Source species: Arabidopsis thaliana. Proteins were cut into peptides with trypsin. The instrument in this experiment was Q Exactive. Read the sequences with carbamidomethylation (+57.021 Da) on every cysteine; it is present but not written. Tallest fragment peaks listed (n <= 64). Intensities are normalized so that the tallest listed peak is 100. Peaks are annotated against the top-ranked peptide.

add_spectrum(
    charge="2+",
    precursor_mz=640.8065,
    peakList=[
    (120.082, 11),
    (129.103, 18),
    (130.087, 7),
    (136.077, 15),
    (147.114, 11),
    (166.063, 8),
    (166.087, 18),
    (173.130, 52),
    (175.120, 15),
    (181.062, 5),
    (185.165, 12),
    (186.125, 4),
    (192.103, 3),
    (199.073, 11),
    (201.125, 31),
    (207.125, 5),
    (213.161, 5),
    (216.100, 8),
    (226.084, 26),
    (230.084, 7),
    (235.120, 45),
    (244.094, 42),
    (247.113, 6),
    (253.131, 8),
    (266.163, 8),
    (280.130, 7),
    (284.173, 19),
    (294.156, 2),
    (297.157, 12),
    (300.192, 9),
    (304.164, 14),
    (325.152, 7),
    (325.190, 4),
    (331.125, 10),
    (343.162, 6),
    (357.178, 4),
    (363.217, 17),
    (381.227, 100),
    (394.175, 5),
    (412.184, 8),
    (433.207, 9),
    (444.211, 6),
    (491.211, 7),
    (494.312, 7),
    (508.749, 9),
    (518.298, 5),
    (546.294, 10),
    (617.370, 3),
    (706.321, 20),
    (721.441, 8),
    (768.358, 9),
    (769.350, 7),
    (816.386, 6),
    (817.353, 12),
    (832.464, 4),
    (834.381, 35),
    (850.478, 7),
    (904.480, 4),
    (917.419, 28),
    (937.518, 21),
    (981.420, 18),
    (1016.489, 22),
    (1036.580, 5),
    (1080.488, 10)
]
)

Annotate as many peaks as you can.
175.120 -> y1, 304.164 -> y2, 433.207 -> y3, 546.294 -> y4, 706.321 -> y5, 834.381 -> y6, 981.420 -> y7, 491.211 -> y7++, 1080.488 -> y8, 201.125 -> b2, 300.192 -> b3, 817.353 -> y6-NH3, 917.419 -> y7-CH4SO, 1016.489 -> y8-CH4SO, 173.130 -> a2

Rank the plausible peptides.
SIVM[+15.9949]QCLEER
Reliability: very strong, 99%
Alternatives: none

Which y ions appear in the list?
y1, y2, y3, y4, y5, y6, y7 and y8.

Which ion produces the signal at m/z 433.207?
m/z: 433.207 | Ion: y3 | Description: the last 3 residues (EER), charge 1+

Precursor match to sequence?
theoretical_mz=640.8023; error=+6.5 ppm.